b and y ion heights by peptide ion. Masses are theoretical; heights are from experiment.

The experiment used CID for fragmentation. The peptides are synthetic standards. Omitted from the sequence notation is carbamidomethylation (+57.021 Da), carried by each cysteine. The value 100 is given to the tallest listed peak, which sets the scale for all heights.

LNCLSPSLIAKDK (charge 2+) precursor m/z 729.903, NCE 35
<958.557, 100> [y(9)+];
<871.525, 99> [y(8)+];
<616.339, 63> [y(11)++];
<1071.641, 33> [y(10)+];
<388.165, 31> [b(3)+];
<461.272, 22> [y(4)+];
<673.361, 22> [y(12)++];
<1231.672, 16> [y(11)+];
<685.334, 12> [b(6)+];
<574.356, 10> [y(5)+];
<262.140, 7> [y(2)+];
<501.249, 7> [b(4)+];
<588.281, 7> [b(5)+];
<687.440, 7> [y(6)+];
<1312.693, 7> [b(12)+];
<228.134, 6> [b(2)+];
<390.235, 6> [y(3)+];
<656.850, 6> [b(12)++];
<998.534, 6> [b(9)+];
<774.472, 5> [y(7)+];
<479.782, 4> [y(9)++];
<1069.571, 4> [b(10)+];
<885.450, 3> [b(8)+];
<1197.666, 3> [b(11)+];
<536.324, 2> [y(10)++];
<599.337, 2> [b(11)++];
<344.224, 1> [y(6)++];
<387.740, 1> [y(7)++];
<436.266, 1> [y(8)++];
<772.366, 1> [b(7)+]

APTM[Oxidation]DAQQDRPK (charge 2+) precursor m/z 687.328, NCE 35
<400.267, 100> [y(3)+];
<842.448, 79> [y(7)+];
<974.388, 79> [b(9)+];
<532.207, 50> [b(5)+];
<603.244, 50> [b(6)+];
<643.352, 43> [y(5)+];
<651.809, 43> [y(11)++];
<957.475, 29> [y(8)+];
<1130.490, 29> [b(10)+];
<244.166, 21> [y(2)+];
<515.294, 21> [y(4)+];
<771.411, 21> [y(6)+];
<552.759, 14> [y(9)++];
<565.748, 14> [b(10)++];
<1205.558, 14> [y(10)+];
<1104.510, 7> [y(9)+]

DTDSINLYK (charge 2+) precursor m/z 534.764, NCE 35
<852.446, 100> [y(7)+];
<737.419, 32> [y(6)+];
<310.176, 29> [y(2)+];
<217.082, 26> [b(2)+];
<650.387, 22> [y(5)+];
<759.352, 14> [b(7)+];
<922.415, 14> [b(8)+];
<419.141, 10> [b(4)+];
<332.109, 8> [b(3)+];
<423.260, 8> [y(3)+];
<426.727, 4> [y(7)++];
<477.251, 4> [y(8)++];
<646.268, 4> [b(6)+]

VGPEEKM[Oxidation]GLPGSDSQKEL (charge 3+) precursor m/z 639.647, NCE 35
<480.735, 100> [y(9)++];
<960.463, 69> [y(9)+];
<957.471, 60> [b(9)+];
<893.420, 39> [b(17)++];
<479.239, 24> [b(9)++];
<828.898, 19> [b(16)++];
<604.330, 18> [y(5)+];
<880.922, 16> [y(16)++];
<909.433, 14> [y(17)++];
<512.235, 12> [b(5)+];
<863.411, 12> [y(8)+];
<767.875, 10> [y(14)++];
<556.276, 9> [b(11)++];
<700.822, 8> [b(14)++];
<719.357, 8> [y(6)+];
<806.389, 8> [y(7)+];
<703.353, 7> [y(13)++];
<599.792, 6> [b(12)++];
<657.306, 5> [b(13)++];
<764.851, 5> [b(15)++];
<844.387, 5> [b(8)+];
<383.193, 4> [b(4)+];
<527.766, 4> [b(10)++];
<565.788, 4> [y(11)++];
<832.396, 4> [y(15)++];
<389.239, 3> [y(3)+];
<517.298, 3> [y(4)+];
<537.277, 2> [y(10)++];
<787.365, 2> [b(7)+];
<261.145, 1> [y(2)+];
<422.697, 1> [b(8)++]

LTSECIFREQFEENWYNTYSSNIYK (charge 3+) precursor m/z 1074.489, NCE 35
<985.441, 100> [b(15)++];
<1252.584, 96> [y(10)+];
<1089.521, 76> [y(9)+];
<711.367, 64> [y(6)+];
<874.430, 52> [y(7)+];
<975.478, 47> [y(8)+];
<1456.645, 37> [b(23)++];
<1043.463, 35> [y(16)++];
<892.401, 29> [b(14)++];
<1174.518, 29> [b(18)++];
<1264.599, 29> [b(10)+];
<624.335, 25> [y(5)+];
<1438.664, 25> [y(11)+];
<979.434, 21> [y(15)++];
<1123.994, 21> [b(17)++];
<835.380, 20> [b(13)++];
<1256.050, 19> [b(19)++];
<537.303, 17> [y(4)+];
<1007.498, 15> [b(8)+];
<1540.710, 14> [b(12)+];
<1136.541, 13> [b(9)+];
<1186.035, 13> [y(18)++];
<1259.569, 12> [y(19)++];
<1552.707, 12> [y(12)+];
<841.378, 11> [y(13)++];
<1299.566, 11> [b(20)++];
<1400.103, 11> [b(22)++];
<1411.667, 11> [b(11)+];
<770.859, 10> [b(12)++];
<1538.177, 10> [b(24)++];
<706.337, 9> [b(11)++];
<1669.753, 9> [b(13)+];
<1504.164, 8> [y(23)++];
<719.836, 7> [y(11)++];
<905.900, 7> [y(14)++];
<423.260, 6> [y(3)+];
<851.397, 6> [b(7)+];
<310.176, 5> [y(2)+];
<1554.688, 4> [y(24)++];
<1681.749, 4> [y(13)+];
<1783.796, 4> [b(14)+];
<591.244, 3> [b(5)+];
<632.803, 3> [b(10)++];
<704.328, 3> [b(6)+];
<776.857, 3> [y(12)++];
<1107.984, 3> [y(17)++];
<1316.111, 3> [y(20)++];
<1343.082, 3> [b(21)++];
<431.214, 2> [b(4)+];
<488.243, 2> [y(8)++];
<504.253, 2> [b(8)++];
<1396.126, 2> [y(21)++];
<1957.860, 2> [y(15)+];
<1969.875, 2> [b(15)+];
<1810.792, 1> [y(14)+]

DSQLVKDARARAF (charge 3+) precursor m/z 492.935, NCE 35
<346.204, 100> [y(6)++];
<786.399, 23> [b(7)+];
<444.209, 7> [b(4)+];
<573.841, 7> [y(10)++];
<517.299, 5> [y(9)++];
<656.360, 4> [b(12)++];
<336.190, 3> [b(6)++];
<467.764, 3> [y(8)++];
<637.870, 3> [y(11)++];
<671.372, 2> [b(6)+];
<403.717, 1> [y(7)++];
<464.262, 1> [y(4)+];
<543.277, 1> [b(5)+]

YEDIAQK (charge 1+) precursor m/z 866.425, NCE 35
<574.320, 100> [y(5)+];
<459.293, 82> [y(4)+];
<408.140, 68> [b(3)+];
<346.208, 59> [y(3)+];
<592.261, 39> [b(5)+];
<720.320, 38> [b(6)+];
<521.224, 21> [b(4)+];
<275.171, 17> [y(2)+];
<703.362, 16> [y(6)+];
<293.113, 12> [b(2)+]